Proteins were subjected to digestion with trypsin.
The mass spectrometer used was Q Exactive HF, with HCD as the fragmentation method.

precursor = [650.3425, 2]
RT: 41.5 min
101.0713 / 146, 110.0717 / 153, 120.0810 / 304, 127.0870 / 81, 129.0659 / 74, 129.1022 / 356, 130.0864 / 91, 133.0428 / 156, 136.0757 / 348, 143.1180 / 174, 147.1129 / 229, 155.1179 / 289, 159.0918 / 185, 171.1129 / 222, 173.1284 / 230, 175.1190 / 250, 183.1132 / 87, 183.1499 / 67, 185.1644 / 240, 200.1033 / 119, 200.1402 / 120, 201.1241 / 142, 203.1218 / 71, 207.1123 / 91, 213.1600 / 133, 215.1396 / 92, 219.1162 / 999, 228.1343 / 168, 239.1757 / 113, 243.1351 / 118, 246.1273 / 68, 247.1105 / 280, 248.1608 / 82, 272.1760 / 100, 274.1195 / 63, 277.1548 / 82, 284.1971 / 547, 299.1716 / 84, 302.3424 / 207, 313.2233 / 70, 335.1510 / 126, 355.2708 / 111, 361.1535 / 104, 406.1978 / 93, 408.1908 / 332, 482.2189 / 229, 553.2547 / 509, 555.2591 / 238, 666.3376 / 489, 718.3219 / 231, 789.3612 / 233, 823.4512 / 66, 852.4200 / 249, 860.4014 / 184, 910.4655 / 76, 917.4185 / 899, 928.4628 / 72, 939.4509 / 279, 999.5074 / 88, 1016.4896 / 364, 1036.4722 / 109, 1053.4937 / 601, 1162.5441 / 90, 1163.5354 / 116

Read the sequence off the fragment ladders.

Precursor m/z 650.3425, charge 2+, neutral mass 1298.670 Da.

Start at 19.018 (water plus a proton) and follow the y series from the C-terminus:
y1 147.1129: +128.0951 = K
y2 248.1608: +101.0479 = T
y3 408.1908: +160.0300 = C(+57.02)
y4 555.2591: +147.0683 = F
y5 718.3219: +163.0628 = Y
y6 789.3612: +71.0393 = A
y7 860.4014: +71.0402 = A
y8 917.4185: +57.0171 = G
y9 1016.4896: +99.0711 = V
MH+ exceeds the last y ion by 283.19, corresponding to residues left unassigned

For the b series, read from the N-terminus and start from a proton (1.007):
b2 171.1129: +170.1056 = a gap that fits A + V, or G + L/I (order open)
b3 284.1971: +113.0842 = L/I

Result: {170.1056}LVGAAYFC[Carbamidomethyl]TK, incomplete where a mass is shown. L stands for leucine or isoleucine, which have the same mass.

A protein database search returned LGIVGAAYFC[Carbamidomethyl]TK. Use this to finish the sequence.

170.1056 = LG (calculated 170.106)
Whole peptide: calculated 1298.669 Da, measured 1298.670.

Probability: 0.99
Assigned peaks: immonium F 120.08, y1-H2O 129.10, y1-NH3 130.09, immonium C(cam) 133.04, immonium Y 136.08, a2 143.12, y1 147.11, b2 171.11, int. GAA 200.10, int. VGA 228.13, y2 248.16, b3 284.20, int. VGAA 299.17, y3 408.19, y4 555.26, y5 718.32, y6 789.36, y7 860.40, y8 917.42, y9 1016.49
Probably mixed in: M[Oxidation]VNSWLAFC[Carbamidomethyl]R [z=2] - y1 175.12, b2 247.11, y2 335.15, b3 361.15, y3 482.22, y4 553.25, y5 666.34, y6 852.42, y7 939.45, y8 1053.49